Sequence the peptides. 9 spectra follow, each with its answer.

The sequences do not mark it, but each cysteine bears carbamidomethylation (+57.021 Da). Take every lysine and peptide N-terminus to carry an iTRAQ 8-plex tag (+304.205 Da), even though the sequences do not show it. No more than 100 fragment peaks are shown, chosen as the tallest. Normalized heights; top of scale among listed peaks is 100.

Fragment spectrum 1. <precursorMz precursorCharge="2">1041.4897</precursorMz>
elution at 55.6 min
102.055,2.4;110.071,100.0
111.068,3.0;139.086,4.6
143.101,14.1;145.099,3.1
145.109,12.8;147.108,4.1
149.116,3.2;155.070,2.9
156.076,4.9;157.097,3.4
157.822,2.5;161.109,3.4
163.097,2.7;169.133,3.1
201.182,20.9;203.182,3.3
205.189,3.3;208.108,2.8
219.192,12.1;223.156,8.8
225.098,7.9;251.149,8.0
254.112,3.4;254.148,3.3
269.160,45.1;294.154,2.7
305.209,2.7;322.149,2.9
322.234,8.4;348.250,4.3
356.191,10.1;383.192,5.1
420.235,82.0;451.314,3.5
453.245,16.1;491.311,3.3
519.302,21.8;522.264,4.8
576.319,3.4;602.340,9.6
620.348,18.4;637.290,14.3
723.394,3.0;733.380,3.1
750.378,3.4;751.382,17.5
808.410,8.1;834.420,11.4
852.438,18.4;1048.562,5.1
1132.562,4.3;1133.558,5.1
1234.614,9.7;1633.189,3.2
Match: DVTMTPVGEIDS(+79.97)PSHI
Confidence in the match: confident, 99%
Could also be: n/a
Chemical formula: C79[13C]7H141N21[15N]O33PS
Calculated monoisotopic mass: 2080.9695 Da
Intensity explained: 74%
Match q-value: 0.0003
Source protein: Casein kinase II subunit beta' (CkIIbeta2, O96863)
Fragment ions: y(2) = 269.160, y(3) = 356.191, y(4) = 453.245, b(1) = 420.235, b(2) = 519.302, b(3) = 620.348, b(4) = 751.382, b(5) = 852.438, b(7) = 1048.562, b(9) = 1234.614, y(2)-H2O = 251.149, y(5)-H3PO4 = 522.264, y(6)-H3PO4 = 637.290, y(7)-H3PO4 = 750.378, y(11)-H3PO4 = 1132.562, b(3)-H2O = 602.340, b(4)-H2O = 733.380, b(5)-H2O = 834.420, a(2) = 491.311, a(4) = 723.394, internal VG = 157.097, internal SH = 225.098, internal PVG = 254.148, internal PSH = 322.149, internal PVGE = 383.192, immonium E = 102.055, immonium H = 110.071, tag ion = 305.209, y(11)-H3PO4+i = 1133.558

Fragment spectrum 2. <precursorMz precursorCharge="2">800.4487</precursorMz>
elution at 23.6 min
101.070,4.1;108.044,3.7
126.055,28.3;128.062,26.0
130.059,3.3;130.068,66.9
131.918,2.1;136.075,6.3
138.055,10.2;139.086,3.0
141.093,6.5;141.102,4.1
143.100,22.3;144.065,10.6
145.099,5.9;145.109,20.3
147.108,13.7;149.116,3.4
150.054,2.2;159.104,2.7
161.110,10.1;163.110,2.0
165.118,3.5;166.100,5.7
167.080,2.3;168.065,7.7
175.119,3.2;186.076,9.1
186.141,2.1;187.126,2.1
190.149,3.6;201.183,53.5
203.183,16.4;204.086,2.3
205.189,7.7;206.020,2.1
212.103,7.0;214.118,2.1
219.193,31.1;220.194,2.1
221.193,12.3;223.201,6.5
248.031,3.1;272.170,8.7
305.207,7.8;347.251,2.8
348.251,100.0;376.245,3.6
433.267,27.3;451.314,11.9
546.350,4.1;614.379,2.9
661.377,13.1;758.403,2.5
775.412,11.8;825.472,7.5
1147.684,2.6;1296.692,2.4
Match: QLDNPNYK
Confidence in the match: probable, 90%
Could also be: n/a
Chemical formula: C57[13C]14H114N18[15N]2O21
Calculated monoisotopic mass: 1598.8878 Da
Intensity explained: 15%
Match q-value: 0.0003
Source protein: Calreticulin (Calr, P29413)
Fragment ions: y(1) = 451.314, y(2) = 614.379, y(4) = 825.472, b(1) = 433.267, b(2) = 546.350, b(3) = 661.377, b(4) = 775.412, immonium Q = 101.070, immonium Y = 136.075, tag ion = 305.207

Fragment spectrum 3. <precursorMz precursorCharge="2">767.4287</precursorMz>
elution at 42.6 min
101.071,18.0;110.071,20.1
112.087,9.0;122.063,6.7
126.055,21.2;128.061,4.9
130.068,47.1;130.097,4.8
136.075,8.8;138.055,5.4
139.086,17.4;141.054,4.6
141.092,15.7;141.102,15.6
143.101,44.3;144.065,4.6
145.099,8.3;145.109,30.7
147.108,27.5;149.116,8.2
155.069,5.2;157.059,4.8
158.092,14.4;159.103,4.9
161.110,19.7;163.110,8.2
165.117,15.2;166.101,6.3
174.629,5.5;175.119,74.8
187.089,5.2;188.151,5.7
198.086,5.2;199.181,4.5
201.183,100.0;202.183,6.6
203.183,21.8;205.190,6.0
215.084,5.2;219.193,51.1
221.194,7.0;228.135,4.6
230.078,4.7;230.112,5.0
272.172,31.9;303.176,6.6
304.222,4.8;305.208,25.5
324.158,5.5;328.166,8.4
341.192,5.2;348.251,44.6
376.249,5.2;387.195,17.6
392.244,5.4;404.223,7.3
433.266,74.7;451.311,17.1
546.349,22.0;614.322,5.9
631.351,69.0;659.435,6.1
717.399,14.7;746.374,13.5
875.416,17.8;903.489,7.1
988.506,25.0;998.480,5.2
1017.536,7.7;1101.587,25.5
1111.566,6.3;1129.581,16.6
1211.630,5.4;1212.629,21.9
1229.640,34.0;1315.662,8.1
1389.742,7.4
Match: QLLEDNITQR
Confidence in the match: confident, 99%
Could also be: n/a
Chemical formula: C58[13C]7H112N19[15N]O22
Calculated monoisotopic mass: 1532.8465 Da
Intensity explained: 33%
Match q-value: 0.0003
Source protein: GEO08953p1 (Dmel\CG17472, Q9VIL5)
Fragment ions: y(1) = 175.119, y(2) = 303.176, y(3) = 404.223, y(5) = 631.351, y(6) = 746.374, y(7) = 875.416, y(8) = 988.506, y(9) = 1101.587, b(1) = 433.266, b(2) = 546.349, b(3) = 659.435, b(5) = 903.489, b(6) = 1017.536, y(1)-NH3 = 158.092, y(3)-NH3 = 387.195, y(5)-NH3 = 614.322, immonium Q = 101.071, immonium R-NH3 = 112.087

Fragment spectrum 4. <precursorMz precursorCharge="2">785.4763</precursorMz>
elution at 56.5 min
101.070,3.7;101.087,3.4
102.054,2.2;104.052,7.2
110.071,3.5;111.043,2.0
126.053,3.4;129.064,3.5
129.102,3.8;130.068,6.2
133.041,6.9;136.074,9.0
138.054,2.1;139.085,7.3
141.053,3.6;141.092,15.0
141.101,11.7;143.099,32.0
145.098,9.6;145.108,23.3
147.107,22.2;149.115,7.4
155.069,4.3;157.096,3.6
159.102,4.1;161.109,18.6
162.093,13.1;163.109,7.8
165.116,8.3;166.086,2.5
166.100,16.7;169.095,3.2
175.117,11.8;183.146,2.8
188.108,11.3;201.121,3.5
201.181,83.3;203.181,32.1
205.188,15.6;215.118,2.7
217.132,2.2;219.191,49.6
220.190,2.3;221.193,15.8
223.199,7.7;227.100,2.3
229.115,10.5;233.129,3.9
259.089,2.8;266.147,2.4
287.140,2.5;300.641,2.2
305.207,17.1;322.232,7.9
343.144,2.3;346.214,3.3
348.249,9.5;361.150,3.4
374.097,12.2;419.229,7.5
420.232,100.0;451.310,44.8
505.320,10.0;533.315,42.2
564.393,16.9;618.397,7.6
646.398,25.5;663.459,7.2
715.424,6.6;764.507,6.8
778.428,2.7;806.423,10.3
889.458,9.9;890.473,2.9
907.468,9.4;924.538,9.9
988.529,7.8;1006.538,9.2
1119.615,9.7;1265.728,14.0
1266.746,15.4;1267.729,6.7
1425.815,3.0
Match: DLLCTVLK
Confidence in the match: confident, 99%
Could also be: n/a
Chemical formula: C56[13C]14H124N16[15N]2O19S
Calculated monoisotopic mass: 1568.9421 Da
Intensity explained: 36%
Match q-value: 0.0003
Source protein: Eukaryotic translation initiation factor 5A (eEF5, Q9GU68)
Fragment ions: y(1) = 451.310, y(2) = 564.393, y(3) = 663.459, y(4) = 764.507, y(5) = 924.538, b(1) = 420.232, b(2) = 533.315, b(3) = 646.398, b(4) = 806.423, b(5) = 907.468, b(6) = 1006.538, b(7) = 1119.615, b(5)-H2O = 889.458, b(6)-H2O = 988.529, a(2) = 505.320, a(3) = 618.397, a(4) = 778.428, internal CTV = 361.150, immonium C(cam) = 133.041, tag ion = 305.207

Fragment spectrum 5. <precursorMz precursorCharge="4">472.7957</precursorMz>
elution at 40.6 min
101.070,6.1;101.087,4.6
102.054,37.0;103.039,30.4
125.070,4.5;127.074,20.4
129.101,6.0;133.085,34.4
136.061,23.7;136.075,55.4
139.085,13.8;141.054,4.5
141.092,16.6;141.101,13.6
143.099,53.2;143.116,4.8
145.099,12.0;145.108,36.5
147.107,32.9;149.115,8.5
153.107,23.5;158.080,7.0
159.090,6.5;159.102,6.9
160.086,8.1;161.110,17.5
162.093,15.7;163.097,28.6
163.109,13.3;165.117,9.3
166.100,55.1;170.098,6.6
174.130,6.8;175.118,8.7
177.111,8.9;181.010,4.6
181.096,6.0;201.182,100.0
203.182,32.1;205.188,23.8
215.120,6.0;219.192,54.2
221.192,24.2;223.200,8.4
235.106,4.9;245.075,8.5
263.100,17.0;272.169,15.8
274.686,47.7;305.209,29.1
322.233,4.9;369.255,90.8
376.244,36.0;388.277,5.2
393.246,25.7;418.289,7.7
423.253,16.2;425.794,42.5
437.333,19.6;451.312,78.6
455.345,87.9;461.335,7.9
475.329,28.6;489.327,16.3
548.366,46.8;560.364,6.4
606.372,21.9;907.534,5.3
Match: KLVFDEPK
Confidence in the match: probable, 95%
Could also be: n/a
Chemical formula: C67[13C]21H146N19[15N]3O22
Calculated monoisotopic mass: 1887.1598 Da
Intensity explained: 27%
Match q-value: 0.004
Source protein: ACP53C14B (Acp53C14b, Q6GUS0)
Fragment ions: y(1) = 451.312, y(2) = 548.366, y(2)^2 = 274.686, b(1)^2 = 369.255, b(2)^2 = 425.794, b(3)^2 = 475.329, b(5)^2 = 606.372, immonium E = 102.054, tag ion = 305.209

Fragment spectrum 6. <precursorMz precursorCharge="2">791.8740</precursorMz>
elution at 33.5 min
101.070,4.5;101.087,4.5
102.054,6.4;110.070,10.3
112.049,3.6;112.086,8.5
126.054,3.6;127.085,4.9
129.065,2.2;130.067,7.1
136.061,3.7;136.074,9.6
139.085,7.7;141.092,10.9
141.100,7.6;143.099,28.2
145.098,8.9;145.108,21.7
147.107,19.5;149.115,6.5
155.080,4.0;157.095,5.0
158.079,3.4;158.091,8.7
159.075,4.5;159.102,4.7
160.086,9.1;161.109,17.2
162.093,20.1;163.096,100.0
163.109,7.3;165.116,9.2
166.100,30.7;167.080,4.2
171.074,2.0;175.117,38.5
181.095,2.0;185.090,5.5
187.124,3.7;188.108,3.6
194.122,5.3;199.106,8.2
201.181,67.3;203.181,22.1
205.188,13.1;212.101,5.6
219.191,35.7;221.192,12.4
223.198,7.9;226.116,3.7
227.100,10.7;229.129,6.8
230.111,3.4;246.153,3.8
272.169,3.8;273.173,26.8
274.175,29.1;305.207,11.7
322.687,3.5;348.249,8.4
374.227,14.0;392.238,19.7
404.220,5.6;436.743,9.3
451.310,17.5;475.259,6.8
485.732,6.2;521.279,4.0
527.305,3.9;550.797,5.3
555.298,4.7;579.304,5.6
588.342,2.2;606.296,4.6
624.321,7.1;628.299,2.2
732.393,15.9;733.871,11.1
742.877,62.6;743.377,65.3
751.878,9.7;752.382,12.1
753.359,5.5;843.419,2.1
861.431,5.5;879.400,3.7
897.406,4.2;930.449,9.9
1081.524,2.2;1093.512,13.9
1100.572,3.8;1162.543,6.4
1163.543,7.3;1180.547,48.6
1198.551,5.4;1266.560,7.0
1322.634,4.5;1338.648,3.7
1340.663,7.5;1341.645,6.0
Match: SYS(+79.97)EGSLASAAR
Confidence in the match: confident, 99%
Could also be: n/a
Chemical formula: C56[13C]7H104N18[15N]O26P
Calculated monoisotopic mass: 1581.7343 Da
Intensity explained: 29%
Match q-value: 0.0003
Fragment ions: y(1) = 175.117, y(2) = 246.153, y(4) = 404.220, y(5) = 475.259, y(6) = 588.342, y(8) = 732.393, y(9) = 861.431, b(1) = 392.238, b(2) = 555.298, b(9) = 1266.560, y(1)-NH3 = 158.091, y(2)-NH3 = 229.129, y(9)-H2O = 843.419, y(10)-H3PO4 = 930.449, y(11)-H3PO4 = 1093.512, b(3)-H3PO4 = 624.321, b(4)-H3PO4 = 753.359, b(6)-H3PO4 = 897.406, b(8)-H3PO4 = 1081.524, a(2) = 527.305, precursor-H3PO4^2 = 742.877, internal ASA-H2O = 212.101, internal ASA = 230.111, immonium E = 102.054, immonium R-NH3 = 112.086, immonium Y = 136.074, tag ion = 305.207, precursor-H3PO4^2+i = 743.377

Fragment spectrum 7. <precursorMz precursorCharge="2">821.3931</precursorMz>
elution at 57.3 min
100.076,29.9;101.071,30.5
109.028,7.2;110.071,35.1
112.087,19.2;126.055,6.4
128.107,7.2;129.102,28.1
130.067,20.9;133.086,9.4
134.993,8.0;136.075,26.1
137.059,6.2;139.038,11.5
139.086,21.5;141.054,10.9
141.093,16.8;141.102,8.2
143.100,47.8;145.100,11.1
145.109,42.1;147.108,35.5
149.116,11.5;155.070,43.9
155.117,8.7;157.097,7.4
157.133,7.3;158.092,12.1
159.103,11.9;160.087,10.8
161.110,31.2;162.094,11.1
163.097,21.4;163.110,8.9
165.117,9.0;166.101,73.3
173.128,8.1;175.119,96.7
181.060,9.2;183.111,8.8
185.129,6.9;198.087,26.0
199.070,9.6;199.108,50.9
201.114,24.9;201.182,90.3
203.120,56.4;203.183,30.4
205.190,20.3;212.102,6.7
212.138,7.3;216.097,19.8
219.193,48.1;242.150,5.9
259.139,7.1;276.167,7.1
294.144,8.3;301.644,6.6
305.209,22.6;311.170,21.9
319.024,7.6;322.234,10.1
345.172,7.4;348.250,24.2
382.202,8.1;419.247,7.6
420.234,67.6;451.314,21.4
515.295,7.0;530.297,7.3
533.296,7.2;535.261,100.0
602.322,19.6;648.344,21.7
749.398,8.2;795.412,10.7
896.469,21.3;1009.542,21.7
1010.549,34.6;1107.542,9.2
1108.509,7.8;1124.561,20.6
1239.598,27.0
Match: DDIFFS(+79.97)GSLTR
Confidence in the match: probable, 85%
Could also be: DDIFFSGS(+79.97)LTR [unlikely, 10%]
The doubt is over which residue is modified.
Chemical formula: C63[13C]7H109N17[15N]O25P
Calculated monoisotopic mass: 1640.7754 Da
Intensity explained: 27%
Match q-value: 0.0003
Source protein: SD10469p (Dmel\CG8468, Q7K1L4)
Fragment ions under the best match: y(1) = 175.119, y(2) = 276.167, y(5) = 533.296, y(9) = 1107.542, b(1) = 420.234, b(2) = 535.261, b(3) = 648.344, b(4) = 795.412, y(1)-NH3 = 158.092, y(2)-NH3 = 259.139, y(5)-H2O = 515.295, y(6)-H3PO4 = 602.322, y(7)-H3PO4 = 749.398, y(8)-H3PO4 = 896.469, y(9)-H3PO4 = 1009.542, y(10)-H3PO4 = 1124.561, immonium R-NH3 = 112.087, tag ion = 305.209

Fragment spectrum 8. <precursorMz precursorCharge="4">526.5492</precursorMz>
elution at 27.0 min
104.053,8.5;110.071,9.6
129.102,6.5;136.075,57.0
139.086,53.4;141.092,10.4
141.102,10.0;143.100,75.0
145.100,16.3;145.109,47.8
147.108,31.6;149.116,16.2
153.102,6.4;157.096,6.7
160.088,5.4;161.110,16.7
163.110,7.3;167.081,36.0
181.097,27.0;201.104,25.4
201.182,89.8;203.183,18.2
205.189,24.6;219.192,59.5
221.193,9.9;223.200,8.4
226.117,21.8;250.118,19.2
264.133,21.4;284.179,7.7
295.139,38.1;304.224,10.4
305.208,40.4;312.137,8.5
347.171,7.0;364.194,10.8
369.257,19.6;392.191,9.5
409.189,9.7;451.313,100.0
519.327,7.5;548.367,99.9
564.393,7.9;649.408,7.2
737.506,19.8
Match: KPQS(+79.97)PPMTPK
Confidence in the match: probable, 90%
Could also be: n/a
Chemical formula: C70[13C]21H156N22[15N]3O26PS
Calculated monoisotopic mass: 2102.1727 Da
Intensity explained: 26%
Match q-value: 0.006
Source protein: Spag1 axonemal dynein assembly factor (Spag1, Q9VBA1)
Fragment ions: y(1) = 451.313, y(2) = 548.367, y(3) = 649.408, b(1) = 737.506, b(1)^2 = 369.257, immonium M = 104.053, tag ion = 305.208

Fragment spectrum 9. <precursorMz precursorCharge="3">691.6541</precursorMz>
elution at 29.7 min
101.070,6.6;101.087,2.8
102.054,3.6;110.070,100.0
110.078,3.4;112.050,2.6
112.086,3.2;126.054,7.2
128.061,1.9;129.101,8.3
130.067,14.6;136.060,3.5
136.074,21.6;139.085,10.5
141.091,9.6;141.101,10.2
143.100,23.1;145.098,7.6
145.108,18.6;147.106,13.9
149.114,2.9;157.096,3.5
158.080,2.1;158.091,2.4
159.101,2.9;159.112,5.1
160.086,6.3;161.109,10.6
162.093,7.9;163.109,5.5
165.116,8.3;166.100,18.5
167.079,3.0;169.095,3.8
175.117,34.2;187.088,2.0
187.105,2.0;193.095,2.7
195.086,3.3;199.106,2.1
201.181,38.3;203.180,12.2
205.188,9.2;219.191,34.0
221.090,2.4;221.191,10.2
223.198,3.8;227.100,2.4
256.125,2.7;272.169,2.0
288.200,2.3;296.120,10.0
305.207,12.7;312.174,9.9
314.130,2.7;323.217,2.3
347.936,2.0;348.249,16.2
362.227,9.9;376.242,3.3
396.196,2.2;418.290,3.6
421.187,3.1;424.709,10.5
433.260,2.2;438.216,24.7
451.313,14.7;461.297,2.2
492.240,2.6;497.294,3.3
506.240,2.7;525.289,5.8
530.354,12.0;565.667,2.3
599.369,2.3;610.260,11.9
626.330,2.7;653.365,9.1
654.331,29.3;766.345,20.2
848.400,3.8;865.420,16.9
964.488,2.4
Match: GYEHGYVVGVGDGS(+79.97)HR
Confidence in the match: confident, 99%
Could also be: n/a
Chemical formula: C80[13C]7H130N26[15N]O30P
Calculated monoisotopic mass: 2071.9420 Da
Intensity explained: 43%
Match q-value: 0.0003
Fragment ions: y(1) = 175.117, y(2) = 312.174, b(1) = 362.227, b(2) = 525.289, b(3) = 654.331, b(4)^2 = 396.196, b(5) = 848.400, b(5)^2 = 424.709, b(6)^2 = 506.240, y(1)-NH3 = 158.091, y(4)-H3PO4 = 438.216, y(6)-H3PO4 = 610.260, y(8)-H3PO4 = 766.345, y(9)-H3PO4 = 865.420, y(10)-H3PO4 = 964.488, a(2) = 497.294, a(3) = 626.330, immonium E = 102.054, immonium H = 110.070, immonium R-NH3 = 112.086, immonium Y = 136.074, tag ion = 305.207

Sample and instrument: Sample: Drosophila melanogaster. The sample: material: male reproductive system (testis, accessory gland, ejaculatory duct, ejaculatory bulb); extract: TiO2 phosphopeptide enrichment; mixed conditions: Wolbachia wMel-infected and uninfected males, 3 replicates each. Digestion enzyme: trypsin. For these measurements the instrument was Q Exactive HF and fragmentation was done by HCD.